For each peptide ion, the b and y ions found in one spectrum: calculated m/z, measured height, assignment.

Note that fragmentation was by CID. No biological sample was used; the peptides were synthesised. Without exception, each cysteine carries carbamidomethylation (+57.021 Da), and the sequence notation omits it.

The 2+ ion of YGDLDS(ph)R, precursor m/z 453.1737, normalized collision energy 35
175.119 : 20 <y(1)>;
221.092 : 75 <b(2)>;
285.618 : 3 <y(4)^2>;
336.119 : 100 <b(3)>;
342.117 : 68 <y(2)>;
343.131 : 16 <y(5)^2>;
371.642 : 10 <y(6)^2>;
564.230 : 63 <b(5)>;
570.228 : 46 <y(4)>;
685.255 : 93 <y(5)>;
731.228 : 8 <b(6)>;
742.277 : 63 <y(6)>

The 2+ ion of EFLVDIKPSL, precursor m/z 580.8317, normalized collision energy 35
219.134 : 2 <y(2)>;
277.118 : 15 <b(2)>;
279.186 : 8 <y(5)^2>;
316.187 : 17 <y(3)>;
386.234 : 4 <y(7)^2>;
390.202 : 18 <b(3)>;
423.242 : 3 <b(7)^2>;
442.776 : 22 <y(8)^2>;
444.282 : 78 <y(4)>;
471.768 : 5 <b(8)^2>;
489.271 : 24 <b(4)>;
515.284 : 5 <b(9)^2>;
516.310 : 8 <y(9)^2>;
557.366 : 28 <y(5)>;
604.298 : 7 <b(5)>;
672.393 : 100 <y(6)>;
717.382 : 16 <b(6)>;
771.461 : 36 <y(7)>;
845.477 : 6 <b(7)>;
884.545 : 15 <y(8)>

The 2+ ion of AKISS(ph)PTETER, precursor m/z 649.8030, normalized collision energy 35
200.139 : 15 <b(2)>;
284.131 : 1 <b(5)^2>;
304.162 : 3 <y(2)>;
313.223 : 26 <b(3)>;
383.181 : 2 <b(7)^2>;
400.255 : 9 <b(4)>;
405.209 : 17 <y(3)>;
534.252 : 9 <y(4)>;
550.237 : 5 <y(9)^2>;
562.747 : 1 <b(10)^2>;
567.254 : 4 <b(5)>;
614.284 : 7 <y(10)^2>;
635.299 : 3 <y(5)>;
732.352 : 100 <y(6)>;
765.354 : 2 <b(7)>;
894.397 : 8 <b(8)>;
899.351 : 9 <y(7)>;
986.383 : 23 <y(8)>;
995.445 : 1 <b(9)>;
1099.467 : 24 <y(9)>;
1124.487 : 5 <b(10)>

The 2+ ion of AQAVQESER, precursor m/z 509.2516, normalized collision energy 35
175.119 : 24 <y(1)>;
200.103 : 28 <b(2)>;
260.622 : 2 <y(4)^2>;
271.140 : 33 <b(3)>;
304.162 : 6 <y(2)>;
324.651 : 4 <y(5)^2>;
370.208 : 29 <b(4)>;
374.185 : 4 <y(6)^2>;
391.194 : 13 <y(3)>;
409.704 : 12 <y(7)^2>;
473.733 : 16 <y(8)^2>;
498.267 : 36 <b(5)>;
520.236 : 17 <y(4)>;
627.310 : 6 <b(6)>;
648.295 : 43 <y(5)>;
714.342 : 5 <b(7)>;
747.363 : 32 <y(6)>;
818.400 : 100 <y(7)>;
843.384 : 23 <b(8)>

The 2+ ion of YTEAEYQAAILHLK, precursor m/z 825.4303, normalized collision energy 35
260.197 : 6 <y(2)>;
265.118 : 4 <b(2)>;
394.161 : 5 <b(3)>;
397.256 : 29 <y(3)>;
447.282 : 6 <y(8)^2>;
465.198 : 7 <b(4)>;
510.340 : 63 <y(4)>;
528.814 : 2 <y(9)^2>;
593.335 : 3 <y(10)^2>;
594.241 : 15 <b(5)>;
623.424 : 42 <y(5)>;
628.854 : 18 <y(11)^2>;
693.375 : 42 <y(12)^2>;
694.461 : 52 <y(6)>;
695.836 : 21 <b(12)^2>;
743.899 : 13 <y(13)^2>;
752.378 : 2 <b(13)^2>;
757.304 : 15 <b(6)>;
765.498 : 64 <y(7)>;
885.362 : 11 <b(7)>;
893.557 : 49 <y(8)>;
956.400 : 12 <b(8)>;
1027.437 : 17 <b(9)>;
1056.620 : 100 <y(9)>;
1140.521 : 26 <b(10)>;
1185.663 : 41 <y(10)>;
1253.605 : 11 <b(11)>;
1256.700 : 28 <y(11)>;
1385.742 : 11 <y(12)>;
1390.664 : 24 <b(12)>;
1503.748 : 15 <b(13)>

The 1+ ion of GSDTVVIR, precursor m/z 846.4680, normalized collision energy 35
288.203 : 2 <y(2)>;
361.135 : 2 <b(4)>;
387.271 : 1 <y(3)>;
460.204 : 4 <b(5)>;
486.340 : 2 <y(4)>;
559.272 : 4 <b(6)>;
587.388 : 100 <y(5)>;
672.356 : 2 <b(7)>;
702.414 : 5 <y(6)>

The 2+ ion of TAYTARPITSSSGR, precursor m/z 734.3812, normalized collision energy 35
319.172 : 1 <y(3)>;
336.155 : 3 <b(3)>;
402.714 : 1 <y(8)^2>;
406.204 : 2 <y(4)>;
437.203 : 2 <b(4)>;
480.765 : 2 <y(9)^2>;
493.237 : 5 <y(5)>;
508.240 : 2 <b(5)>;
516.283 : 5 <y(10)^2>;
566.807 : 4 <y(11)^2>;
594.284 : 8 <y(6)>;
647.325 : 3 <b(13)^2>;
648.339 : 5 <y(12)^2>;
664.341 : 24 <b(6)>;
683.857 : 5 <y(13)^2>;
707.368 : 5 <y(7)>;
804.421 : 100 <y(8)>;
874.478 : 7 <b(8)>;
975.526 : 5 <b(9)>;
1062.558 : 4 <b(10)>;
1149.590 : 5 <b(11)>;
1236.622 : 5 <b(12)>;
1293.643 : 10 <b(13)>

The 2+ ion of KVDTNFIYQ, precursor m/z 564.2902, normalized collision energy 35
310.140 : 76 <y(2)>;
343.198 : 2 <b(3)>;
409.724 : 2 <b(7)^2>;
423.224 : 13 <y(3)>;
444.245 : 2 <b(4)>;
491.256 : 12 <b(8)^2>;
570.292 : 3 <y(4)>;
684.335 : 3 <y(5)>;
705.357 : 18 <b(6)>;
785.383 : 4 <y(6)>;
818.441 : 100 <b(7)>;
900.410 : 3 <y(7)>;
981.504 : 71 <b(8)>

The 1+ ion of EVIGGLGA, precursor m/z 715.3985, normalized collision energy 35
229.118 : 1 <b(2)>;
317.182 : 2 <y(4)>;
342.202 : 2 <b(3)>;
374.203 : 21 <y(5)>;
399.224 : 5 <b(4)>;
456.245 : 28 <b(5)>;
487.287 : 46 <y(6)>;
569.329 : 100 <b(6)>;
586.356 : 1 <y(7)>;
626.351 : 37 <b(7)>

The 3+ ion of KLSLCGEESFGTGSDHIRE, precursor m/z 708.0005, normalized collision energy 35
242.186 : 5 <b(2)>;
277.656 : 10 <y(4)^2>;
304.162 : 18 <y(2)>;
329.218 : 2 <b(3)>;
330.181 : 2 <b(6)^2>;
335.169 : 3 <y(5)^2>;
378.685 : 6 <y(6)^2>;
394.702 : 1 <b(7)^2>;
407.196 : 17 <y(7)^2>;
417.246 : 16 <y(3)>;
442.302 : 7 <b(4)>;
457.720 : 11 <y(8)^2>;
459.223 : 3 <b(8)^2>;
486.231 : 23 <y(9)^2>;
502.740 : 6 <b(9)^2>;
554.305 : 28 <y(4)>;
559.765 : 11 <y(10)^2>;
576.274 : 4 <b(10)^2>;
602.333 : 10 <b(5)>;
603.281 : 18 <y(11)^2>;
604.784 : 8 <b(11)^2>;
655.308 : 9 <b(12)^2>;
659.354 : 53 <b(6)>;
667.802 : 14 <y(12)^2>;
669.331 : 23 <y(5)>;
683.819 : 4 <b(13)^2>;
727.335 : 3 <b(14)^2>;
732.323 : 4 <y(13)^2>;
756.363 : 22 <y(6)>;
760.834 : 20 <y(14)^2>;
784.849 : 2 <b(15)^2>;
788.397 : 14 <b(7)>;
813.385 : 56 <y(7)>;
840.850 : 35 <y(15)^2>;
853.378 : 23 <b(16)^2>;
897.392 : 23 <y(16)^2>;
909.920 : 20 <b(17)^2>;
914.433 : 24 <y(8)>;
917.440 : 16 <b(8)>;
940.908 : 100 <y(17)^2>;
971.454 : 49 <y(9)>;
987.971 : 17 <b(18)^2>;
997.450 : 88 <y(18)^2>;
1004.472 : 25 <b(9)>;
1118.522 : 9 <y(10)>;
1151.540 : 14 <b(10)>;
1205.555 : 6 <y(11)>;
1208.562 : 9 <b(11)>;
1309.609 : 4 <b(12)>;
1334.597 : 2 <y(12)>;
1520.661 : 1 <y(14)>;
1568.690 : 2 <b(15)>